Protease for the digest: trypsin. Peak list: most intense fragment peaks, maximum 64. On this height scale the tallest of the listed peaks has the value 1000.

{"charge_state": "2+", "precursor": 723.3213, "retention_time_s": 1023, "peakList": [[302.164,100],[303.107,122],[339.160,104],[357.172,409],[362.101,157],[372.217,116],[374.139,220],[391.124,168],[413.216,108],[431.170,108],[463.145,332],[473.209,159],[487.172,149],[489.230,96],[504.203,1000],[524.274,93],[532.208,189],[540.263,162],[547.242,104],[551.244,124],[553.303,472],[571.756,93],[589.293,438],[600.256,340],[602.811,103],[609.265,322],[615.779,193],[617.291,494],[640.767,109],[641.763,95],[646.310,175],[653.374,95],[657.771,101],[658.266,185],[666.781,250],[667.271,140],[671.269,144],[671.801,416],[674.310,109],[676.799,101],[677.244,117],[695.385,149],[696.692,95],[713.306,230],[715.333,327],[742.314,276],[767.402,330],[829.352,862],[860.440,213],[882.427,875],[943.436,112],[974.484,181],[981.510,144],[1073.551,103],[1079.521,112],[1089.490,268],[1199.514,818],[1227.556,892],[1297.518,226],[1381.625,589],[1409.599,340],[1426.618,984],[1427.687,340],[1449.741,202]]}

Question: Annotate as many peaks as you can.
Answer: y4 540.263, y6 742.314, y7 829.352, y10^2 609.265, y11^2 666.781, b3 357.172, b4 504.203, b5 617.291, y10-H2O 1199.514, y10-H2O^2 600.256, y11-H2O^2 657.771, y11-NH3^2 658.266, b3-H2O 339.160, a5 589.293, internal DQM[Oxidation] 391.124

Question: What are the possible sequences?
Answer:
  IDQM[Oxidation]LSSDYETK, very strong

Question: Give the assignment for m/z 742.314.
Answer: The signal at m/z 742.314 is annotated y6: the last 6 residues (SDYETK), charge 1+.

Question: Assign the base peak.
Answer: The identity of the m/z 504.203 peak is b4: the first 4 residues (IDQM), charge 1+.

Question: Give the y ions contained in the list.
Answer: y4, y6, y7, y10 and y11.

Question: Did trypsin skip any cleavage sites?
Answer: No, none.